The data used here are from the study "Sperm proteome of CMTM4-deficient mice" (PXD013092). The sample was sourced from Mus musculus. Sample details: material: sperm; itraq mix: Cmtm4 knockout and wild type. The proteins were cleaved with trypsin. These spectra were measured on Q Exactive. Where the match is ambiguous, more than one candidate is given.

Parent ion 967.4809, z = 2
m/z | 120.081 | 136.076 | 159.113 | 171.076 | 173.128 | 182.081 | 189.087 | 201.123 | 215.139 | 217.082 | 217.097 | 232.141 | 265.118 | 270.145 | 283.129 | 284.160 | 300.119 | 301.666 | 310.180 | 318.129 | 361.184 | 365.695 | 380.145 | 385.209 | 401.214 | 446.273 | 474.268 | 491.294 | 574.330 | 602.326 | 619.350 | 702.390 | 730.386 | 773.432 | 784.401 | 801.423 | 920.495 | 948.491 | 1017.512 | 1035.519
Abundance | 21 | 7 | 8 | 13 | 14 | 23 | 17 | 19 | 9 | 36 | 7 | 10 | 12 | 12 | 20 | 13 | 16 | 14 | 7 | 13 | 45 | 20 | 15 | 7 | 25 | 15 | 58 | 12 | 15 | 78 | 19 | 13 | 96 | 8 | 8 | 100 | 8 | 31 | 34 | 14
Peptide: (itraq4)-SELQQAFSVTSLTDTY
How sure: confident, 99%
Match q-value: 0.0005 | Species: Mus musculus | Neutral mass: 1932.947 Da | Order taken from the database: V9-D14
Fragment annotation: b(6) = 801.423, b(5) = 730.386, b(4) = 602.326, b(3) = 474.268, b(2) = 361.184, internal-TD = 217.082, b(8)-H2O = 1017.512, b(7) = 948.491, y(1) = 182.081, immonium F = 120.081, y(2) = 283.129, internal-VT = 201.123, internal-TS = 189.087, internal-TDT-H2O = 300.119, y(3)-H2O = 380.145, a(3) = 446.273, a(4) = 574.330, b(8) = 1035.519, internal-VT-CO = 173.128, a(5) = 702.390, internal-TDT = 318.129, internal-TS-H2O = 171.076, y(2)-H2O = 265.118, b(1) = 232.141, internal-LT = 215.139, b(6)-NH3 = 784.401, a(7) = 920.495, a(6) = 773.432, immonium Y = 136.076